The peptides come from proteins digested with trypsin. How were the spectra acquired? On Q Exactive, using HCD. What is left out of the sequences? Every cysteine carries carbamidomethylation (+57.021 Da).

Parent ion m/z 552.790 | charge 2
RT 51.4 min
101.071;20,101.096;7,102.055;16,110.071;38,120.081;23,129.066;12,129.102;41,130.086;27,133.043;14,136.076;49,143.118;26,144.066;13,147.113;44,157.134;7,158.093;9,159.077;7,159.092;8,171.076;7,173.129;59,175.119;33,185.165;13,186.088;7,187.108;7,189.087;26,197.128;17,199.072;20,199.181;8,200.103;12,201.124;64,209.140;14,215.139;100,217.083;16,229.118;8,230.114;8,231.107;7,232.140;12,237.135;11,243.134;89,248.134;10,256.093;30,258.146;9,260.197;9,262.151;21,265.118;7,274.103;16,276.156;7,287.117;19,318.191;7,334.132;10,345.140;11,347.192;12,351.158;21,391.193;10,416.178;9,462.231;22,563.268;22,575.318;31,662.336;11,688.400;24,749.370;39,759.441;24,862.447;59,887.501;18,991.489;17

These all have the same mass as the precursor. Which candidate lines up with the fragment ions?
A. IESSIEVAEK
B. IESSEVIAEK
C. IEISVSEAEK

It is C, IEISVSEAEK. How many b and y ions does each candidate match? 7 for A, 7 for B and 9 for C.

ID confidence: fairly high, 90%
Fragment ions: 102.055 -> Imm-E | 129.102 -> y1-H2O+ | 130.086 -> y1-NH3+ | 147.113 -> y1+ | 215.139 -> a2+ | 243.134 -> b2+ | 258.146 -> y2-H2O+ | 276.156 -> y2+ | 347.192 -> y3+ | 563.268 -> y5+ | 662.336 -> y6+ | 749.370 -> y7+ | 862.447 -> y8+ | 991.489 -> y9+
Another precursor seems to contribute: DTGAALLAESR (2+, m/z 552.29): 175.119 -> y1+ | 217.083 -> b2+ | 262.151 -> y2+ | 274.103 -> b3+ | 345.140 -> b4+ | 391.193 -> y3+ | 416.178 -> b5+ | 462.231 -> y4+ | 575.318 -> y5+ | 688.400 -> y6+ | 759.441 -> y7+ | 887.501 -> y9+